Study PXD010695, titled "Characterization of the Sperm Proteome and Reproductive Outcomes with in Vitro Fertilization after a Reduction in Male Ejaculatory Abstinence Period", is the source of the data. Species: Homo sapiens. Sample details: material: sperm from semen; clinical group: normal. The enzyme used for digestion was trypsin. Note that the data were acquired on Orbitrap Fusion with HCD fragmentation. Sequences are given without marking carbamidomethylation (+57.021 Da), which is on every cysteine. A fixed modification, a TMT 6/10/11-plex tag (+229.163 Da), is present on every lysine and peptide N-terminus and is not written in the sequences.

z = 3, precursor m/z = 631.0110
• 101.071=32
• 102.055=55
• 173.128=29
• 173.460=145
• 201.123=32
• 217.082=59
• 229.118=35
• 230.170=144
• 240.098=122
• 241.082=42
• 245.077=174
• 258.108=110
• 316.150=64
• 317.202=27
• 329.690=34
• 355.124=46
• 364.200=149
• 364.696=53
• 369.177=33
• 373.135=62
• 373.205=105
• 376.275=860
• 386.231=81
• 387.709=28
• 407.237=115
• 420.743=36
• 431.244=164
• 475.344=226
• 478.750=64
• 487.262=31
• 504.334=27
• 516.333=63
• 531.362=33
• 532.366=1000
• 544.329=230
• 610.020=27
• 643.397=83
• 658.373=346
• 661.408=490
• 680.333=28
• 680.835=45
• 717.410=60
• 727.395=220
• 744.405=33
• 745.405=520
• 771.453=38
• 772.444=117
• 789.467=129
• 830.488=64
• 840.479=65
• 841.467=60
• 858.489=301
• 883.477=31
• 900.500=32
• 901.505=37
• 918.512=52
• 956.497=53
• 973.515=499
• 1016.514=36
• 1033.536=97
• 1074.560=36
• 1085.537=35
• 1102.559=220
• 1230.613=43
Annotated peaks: 101.071 -> imm. Q | 102.055 -> imm. E | 173.128 -> internal SL-CO | 201.123 -> internal SL | 217.082 -> internal DE-CO | 229.118 -> internal LD | 230.170 -> tag ion | 240.098 -> internal EQ-H2O | 245.077 -> internal DE | 258.108 -> internal EQ | 316.150 -> internal SLD | 317.202 -> b1 | 355.124 -> internal DEQ-H2O | 373.135 -> internal DEQ | 376.275 -> y1 | 386.231 -> y5-H2O++ | 431.244 -> b2 | 475.344 -> y2 | 516.333 -> a3 | 532.366 -> y3 | 544.329 -> b3 | 643.397 -> y4-H2O | 658.373 -> b4 | 661.408 -> y4 | 717.410 -> a5 | 727.395 -> b5-H2O | 745.405 -> b5 | 771.453 -> y5-H2O | 772.444 -> y5-NH3 | 789.467 -> y5 | 830.488 -> a6 | 840.479 -> b6-H2O | 841.467 -> b6-NH3 | 858.489 -> b6 | 900.500 -> y6-H2O | 918.512 -> y6 | 956.497 -> b7-NH3 | 973.515 -> b7 | 1016.514 -> y7-NH3 | 1033.536 -> y7 | 1074.560 -> a8 | 1085.537 -> b8-NH3 | 1102.559 -> b8 | 1230.613 -> b9
ID: SNLNSLDEQEGVK - very strong, 99%
PTMs: only the fixed ones; Calculated mass: 1890.0100 Da; Mass error: +0.6 ppm; Bond coverage: 12 of 12; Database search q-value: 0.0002; Organism: Homo sapiens; Neutral mass: 1890.011 Da; Order not shown by the fragments: none